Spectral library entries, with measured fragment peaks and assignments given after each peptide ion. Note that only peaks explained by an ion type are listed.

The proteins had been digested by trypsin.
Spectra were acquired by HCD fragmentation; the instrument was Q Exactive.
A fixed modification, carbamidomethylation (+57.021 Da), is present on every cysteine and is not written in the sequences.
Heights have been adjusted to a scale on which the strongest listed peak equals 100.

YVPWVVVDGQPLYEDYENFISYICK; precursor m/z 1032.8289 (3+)
670.32;100%(y5)  307.14;90%(y2)  383.21;89%(internal-VPW)  420.23;49%(y3)
645.34;48%(b5)  783.41;47%(y6)  583.29;39%(y4)  744.41;36%(b6)
1044.52;34%(y8)  1451.66;33%(y11)  581.35;33%(internal-PWVVV)  618.28;30%(internal-PLYED)
930.47;30%(y7)  235.14;29%(a2)  1143.58;25%(b10)  781.34;21%(internal-PLYEDY)
408.14;21%(internal-YED)  546.28;19%(b4)  1580.71;19%(y12)  1173.56;18%(y9)
843.48;16%(b7)  374.21;16%(internal-PLY)  503.25;15%(internal-PLYE)  263.14;13%(b2)
Confidence in the match: high

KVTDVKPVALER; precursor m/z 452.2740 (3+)
684.41;100%(y6)  488.28;39%(y4)  342.71;37%(y6²⁺)  175.12;23%(y1)
444.25;19%(b4)  102.06;13%(E immonium)  228.17;13%(b2)  564.32;13%(y10²⁺)
427.22;10%(b4-NH3)
Confidence in the match: high

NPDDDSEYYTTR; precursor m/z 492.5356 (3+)
136.08;100%(Y immonium)  540.28;32%(y4)  377.21;31%(y3)  703.34;15%(y5)
102.06;12%(E immonium)  175.12;11%(y1)  276.17;6%(y2)  443.14;6%(internal-PDDD)
299.14;5%(a3)  522.27;4%(y4-H2O)  626.21;4%(b6-H2O)  773.25;4%(b7)
259.14;4%(y2-NH3)  557.18;3%(b5)  212.10;3%(b2)  756.23;3%(b7-NH3)
328.11;3%(internal-PDD)  158.09;3%(y1-NH3)  755.24;2%(b7-H2O)  540.16;2%(b5-NH3)
217.08;2%(internal-SE)  685.32;2%(y5-H2O)  644.21;2%(b6)  539.17;2%(b5-H2O)
270.64;2%(y4²⁺)  530.17;2%(internal-PDDDS)  442.16;2%(b4)  199.07;2%(internal-SE-H2O)
327.13;2%(b3)  659.22;2%(internal-PDDDSE)  425.13;1%(b4-NH3)  627.19;1%(b6-NH3)
360.19;1%(y3-NH3)
Confidence in the match: high

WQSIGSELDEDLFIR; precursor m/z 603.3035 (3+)
907.45;100%(y7)  548.36;84%(y4)  663.38;79%(y5)  435.27;74%(y3)
792.43;59%(y6)  175.12;55%(y1)  159.09;40%(W immonium)  288.20;30%(y2)
315.15;27%(b2)  229.12;22%(internal-LD)  1020.55;21%(y8)  384.17;21%(b3-H2O)
245.08;19%(internal-DE)  217.08;18%(internal-SE)  201.12;18%(internal-SI)  298.12;16%(b2-NH3)
774.42;16%(y6-H2O)  497.25;16%(b4-H2O)  271.18;15%(y2-NH3)  889.44;14%(y7-H2O)
360.11;14%(internal-DED)  788.36;14%(b7)  199.07;12%(internal-SE-H2O)  173.13;11%(internal-SI-CO)
770.35;11%(b7-H2O)  402.18;11%(b3)  261.16;10%(internal-LF)  233.17;9%(internal-LF-CO)
358.16;9%(internal-ELD)
Confidence in the match: fairly high

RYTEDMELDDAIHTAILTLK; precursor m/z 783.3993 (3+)
925.37;100%(b7)  1452.64;85%(b12)  896.56;81%(y8)  1268.51;67%(b10)
759.50;66%(y7)  1339.55;65%(b11)  665.29;65%(b5)  796.33;59%(b6)
448.78;53%(y8²⁺)  881.39;45%(b15²⁺)  872.39;43%(b15-H2O²⁺)  1153.49;39%(b9)
937.94;38%(b16²⁺)  439.78;33%(y8-H2O²⁺)  361.25;33%(y3)  1036.00;32%(b18-H2O²⁺)
260.20;30%(y2)  795.35;29%(b13²⁺)  845.88;28%(b14²⁺)  658.45;27%(y6)
777.39;20%(parent-H2O³⁺)  474.33;20%(y4)  836.86;19%(b14-H2O²⁺)  994.48;18%(b17²⁺)
423.24;15%(internal-AIHT)  634.76;14%(b10²⁺)  239.11;14%(internal-HT)  344.15;13%(internal-LDD)
1009.65;13%(y9)  550.26;13%(b4)  540.84;12%(y10²⁺)  587.41;12%(y5)
1038.46;12%(b8)  1310.74;11%(y12)  463.19;11%(b7²⁺)  598.36;11%(y11²⁺)
215.14;10%(internal-LT)  519.73;10%(b8²⁺)  496.32;9%(y9-H2O²⁺)  897.38;9%(a7)
187.14;8%(internal-LT-CO)
Confidence in the match: high

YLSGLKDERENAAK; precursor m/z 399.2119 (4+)
136.08;100%(Y immonium)  129.10;51%(y1-H2O)  409.21;30%(y7²⁺)  147.11;29%(y1)
130.09;26%(y1-NH3)  249.16;23%(a2)  659.34;17%(y12²⁺)  530.77;9%(y9²⁺)
218.15;9%(y2)  439.90;9%(y12³⁺)  466.73;8%(y8²⁺)  615.83;8%(y11²⁺)
607.32;7%(y11-NH3²⁺)  932.45;5%(y8)  477.60;5%(y13³⁺)  201.12;5%(y2-NH3)
401.18;4%(internal-DER)
Confidence in the match: high